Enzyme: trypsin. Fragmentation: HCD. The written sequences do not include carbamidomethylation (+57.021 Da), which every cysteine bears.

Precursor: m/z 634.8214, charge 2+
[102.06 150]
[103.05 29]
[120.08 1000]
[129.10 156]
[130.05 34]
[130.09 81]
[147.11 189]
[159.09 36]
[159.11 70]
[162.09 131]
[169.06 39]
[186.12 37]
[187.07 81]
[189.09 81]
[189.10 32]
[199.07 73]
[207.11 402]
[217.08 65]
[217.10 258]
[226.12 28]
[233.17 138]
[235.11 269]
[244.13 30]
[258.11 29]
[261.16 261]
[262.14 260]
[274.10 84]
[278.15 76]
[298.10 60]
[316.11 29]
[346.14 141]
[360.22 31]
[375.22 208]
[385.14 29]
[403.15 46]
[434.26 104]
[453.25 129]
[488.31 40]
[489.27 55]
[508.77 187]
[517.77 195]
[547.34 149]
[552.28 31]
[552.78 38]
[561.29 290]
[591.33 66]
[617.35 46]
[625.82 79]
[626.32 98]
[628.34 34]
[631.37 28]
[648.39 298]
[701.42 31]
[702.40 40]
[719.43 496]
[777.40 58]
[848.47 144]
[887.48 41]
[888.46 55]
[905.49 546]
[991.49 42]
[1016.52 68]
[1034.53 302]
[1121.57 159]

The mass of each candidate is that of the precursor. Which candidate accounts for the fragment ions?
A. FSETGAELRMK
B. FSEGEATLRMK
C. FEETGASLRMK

FSEGEATLRMK (B).

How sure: almost certain
Peak assignments: 102.06 (Imm-E) | 120.08 (Imm-F) | 129.10 (y1-H2O) | 130.09 (y1-NH3) | 147.11 (y1) | 169.06 (internal EG-H2O) | 187.07 (internal EG) | 189.09 (internal SE-CO) | 199.07 (internal SE-H2O) | 207.11 (a2) | 217.08 (internal SE) | 217.10 (b2-H2O) | 235.11 (b2) | 258.11 (internal GEA) | 274.10 (internal SEG) | 278.15 (y2) | 298.10 (internal EGE-H2O) | 316.11 (internal EGE) | 346.14 (b3-H2O) | 360.22 (y6²⁺) | 403.15 (internal SEGE) | 434.26 (y3) | 453.25 (y8²⁺) | 508.77 (y9-H2O²⁺) | 517.77 (y9²⁺) | 547.34 (y4) | 552.28 (y10-H2O²⁺) | 552.78 (y10-H2O²⁺ 13C) | 561.29 (y10²⁺) | 625.82 (prec-H2O²⁺) | 626.32 (prec-H2O²⁺ 13C) | 648.39 (y5) | 701.42 (y6-H2O) | 702.40 (y6-NH3) | 719.43 (y6) | 848.47 (y7) | 887.48 (y8-H2O) | 888.46 (y8-NH3) | 905.49 (y8) | 991.49 (b9) | 1016.52 (y9-H2O) | 1034.53 (y9) | 1121.57 (y10)